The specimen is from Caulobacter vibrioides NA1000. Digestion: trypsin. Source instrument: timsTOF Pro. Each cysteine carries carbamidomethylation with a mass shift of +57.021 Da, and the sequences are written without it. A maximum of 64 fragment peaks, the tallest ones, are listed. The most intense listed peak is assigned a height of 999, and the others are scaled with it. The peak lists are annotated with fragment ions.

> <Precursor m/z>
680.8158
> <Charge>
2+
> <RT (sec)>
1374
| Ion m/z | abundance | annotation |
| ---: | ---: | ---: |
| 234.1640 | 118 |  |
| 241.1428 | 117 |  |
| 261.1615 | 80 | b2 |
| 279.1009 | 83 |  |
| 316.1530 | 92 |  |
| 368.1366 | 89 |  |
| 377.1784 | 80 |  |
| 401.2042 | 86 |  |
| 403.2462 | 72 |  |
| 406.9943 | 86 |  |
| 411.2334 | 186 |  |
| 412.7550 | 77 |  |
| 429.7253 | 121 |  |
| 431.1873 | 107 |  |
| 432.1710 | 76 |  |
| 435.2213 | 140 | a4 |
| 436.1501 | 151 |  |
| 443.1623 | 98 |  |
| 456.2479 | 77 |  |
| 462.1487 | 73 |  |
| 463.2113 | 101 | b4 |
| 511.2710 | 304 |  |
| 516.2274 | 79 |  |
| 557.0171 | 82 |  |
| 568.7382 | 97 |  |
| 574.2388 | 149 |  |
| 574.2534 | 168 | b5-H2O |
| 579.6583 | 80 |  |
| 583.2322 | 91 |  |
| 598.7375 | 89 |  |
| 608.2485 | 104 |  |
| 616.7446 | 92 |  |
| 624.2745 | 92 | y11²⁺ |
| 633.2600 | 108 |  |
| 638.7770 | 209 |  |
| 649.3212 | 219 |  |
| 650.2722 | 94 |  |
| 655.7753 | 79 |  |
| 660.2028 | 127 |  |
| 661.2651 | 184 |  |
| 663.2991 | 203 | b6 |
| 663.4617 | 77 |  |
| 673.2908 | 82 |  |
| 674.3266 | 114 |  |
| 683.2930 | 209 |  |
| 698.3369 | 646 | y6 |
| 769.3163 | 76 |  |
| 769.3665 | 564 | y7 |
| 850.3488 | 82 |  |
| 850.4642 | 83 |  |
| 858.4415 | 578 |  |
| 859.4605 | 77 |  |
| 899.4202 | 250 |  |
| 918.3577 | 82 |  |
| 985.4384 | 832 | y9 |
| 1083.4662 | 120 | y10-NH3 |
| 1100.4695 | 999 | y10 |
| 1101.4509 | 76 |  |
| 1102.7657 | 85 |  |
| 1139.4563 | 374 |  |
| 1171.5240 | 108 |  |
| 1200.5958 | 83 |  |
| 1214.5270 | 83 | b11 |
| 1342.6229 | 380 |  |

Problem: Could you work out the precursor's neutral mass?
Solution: Evaluating 2 × (m/z − 1.00728) gives 1359.617 Da.

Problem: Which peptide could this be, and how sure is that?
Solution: LFDSEAGETTYK
Estimated confidence: almost certain, 99%

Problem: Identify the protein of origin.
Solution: TonB-dependent outer membrane receptor (CCNA_01155, A0A0H3C8S1), residues 518 to 529.

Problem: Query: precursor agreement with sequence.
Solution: Computed m/z 680.8170, giving -1.7 ppm error.